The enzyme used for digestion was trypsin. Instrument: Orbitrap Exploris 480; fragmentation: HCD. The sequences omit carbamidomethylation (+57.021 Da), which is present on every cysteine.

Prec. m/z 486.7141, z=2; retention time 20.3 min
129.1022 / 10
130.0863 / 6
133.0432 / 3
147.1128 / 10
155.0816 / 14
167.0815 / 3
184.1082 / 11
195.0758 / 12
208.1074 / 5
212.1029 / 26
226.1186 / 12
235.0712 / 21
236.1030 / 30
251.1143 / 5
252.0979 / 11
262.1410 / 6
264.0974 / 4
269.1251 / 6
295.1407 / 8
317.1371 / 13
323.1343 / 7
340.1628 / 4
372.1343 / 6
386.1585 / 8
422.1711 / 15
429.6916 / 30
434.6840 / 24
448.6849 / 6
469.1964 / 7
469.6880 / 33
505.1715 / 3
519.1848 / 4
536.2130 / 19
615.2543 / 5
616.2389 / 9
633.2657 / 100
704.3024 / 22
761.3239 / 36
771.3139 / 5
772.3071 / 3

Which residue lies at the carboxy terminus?
K, that is, lysine.

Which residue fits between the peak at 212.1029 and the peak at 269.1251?
Between the peaks lies a gap of 57.0222, matching glycine (G), for which the residue mass is 57.0215.

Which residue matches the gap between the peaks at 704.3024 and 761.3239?
Observed 57.0215, residue mass 57.0215, matched to glycine (G).

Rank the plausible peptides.
NPGAPNCDK
How sure: very high, 99%

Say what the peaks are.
{"129.1022": "y1-H2O+", "130.0863": "y1-NH3+", "133.0432": "immonium C(cam)", "147.1128": "y1+", "155.0816": "internal PG", "184.1082": "a2+", "195.0758": "b2-NH3+", "212.1029": "b2+", "226.1186": "internal PGA", "251.1143": "b3-H2O+", "252.0979": "b3-NH3+", "262.1410": "y2+", "269.1251": "b3+", "317.1371": "y5++", "323.1343": "b4-NH3+", "340.1628": "b4+", "372.1343": "internal PNC", "422.1711": "y3+", "429.6916": "y8++", "519.1848": "y4-NH3+", "536.2130": "y4+", "615.2543": "y5-H2O+", "616.2389": "y5-NH3+", "633.2657": "y5+", "704.3024": "y6+", "761.3239": "y7+"}